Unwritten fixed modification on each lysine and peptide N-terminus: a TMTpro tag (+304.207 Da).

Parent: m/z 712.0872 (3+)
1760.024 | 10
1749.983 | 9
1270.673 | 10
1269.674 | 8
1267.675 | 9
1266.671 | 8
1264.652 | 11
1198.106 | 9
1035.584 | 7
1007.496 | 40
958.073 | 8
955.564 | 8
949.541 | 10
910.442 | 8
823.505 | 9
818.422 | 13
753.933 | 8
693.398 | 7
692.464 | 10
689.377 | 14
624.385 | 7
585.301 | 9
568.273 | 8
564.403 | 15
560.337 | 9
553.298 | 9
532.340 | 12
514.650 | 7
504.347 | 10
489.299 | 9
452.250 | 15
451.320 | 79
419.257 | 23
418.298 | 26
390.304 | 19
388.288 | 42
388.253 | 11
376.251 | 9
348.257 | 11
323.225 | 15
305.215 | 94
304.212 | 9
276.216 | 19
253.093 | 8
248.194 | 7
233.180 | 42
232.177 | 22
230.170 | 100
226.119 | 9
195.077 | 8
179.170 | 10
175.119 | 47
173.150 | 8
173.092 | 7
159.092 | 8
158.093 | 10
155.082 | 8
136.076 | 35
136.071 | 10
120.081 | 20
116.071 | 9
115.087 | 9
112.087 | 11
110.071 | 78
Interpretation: NLKAM[+15.9949]EMQIK (0.85); or something else (0.15)
Molecular formula: C75[13C]21H167N17[15N]6O25S2 | Monoisotopic mass: 2133.2472 Da | Precursor mass error: -3.5 ppm | Share of listed intensity explained: 22% | Backbone bonds with an ion: 6 of 9 | Protein: Serine/threonine-protein kinase TAO3 (TAOK3, Q9H2K8) | Protein positions: 711-720 | Organism: Homo sapiens
Explained peaks: intact tag = 305.215; y1 = 451.320; b1 = 419.257; y2 = 564.403; b2 = 532.340; a2 = 504.347; y3 = 692.464; y4 = 823.505; y6-CH4SO = 1035.584

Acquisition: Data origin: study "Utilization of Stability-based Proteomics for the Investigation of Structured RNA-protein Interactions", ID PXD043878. Sampled organism(s): Homo sapiens. Sample conditions: strain: LNCaP; material: nuclear lysate. Digestion of the proteins employed trypsin. Spectra were recorded on Orbitrap Exploris 480 using HCD fragmentation.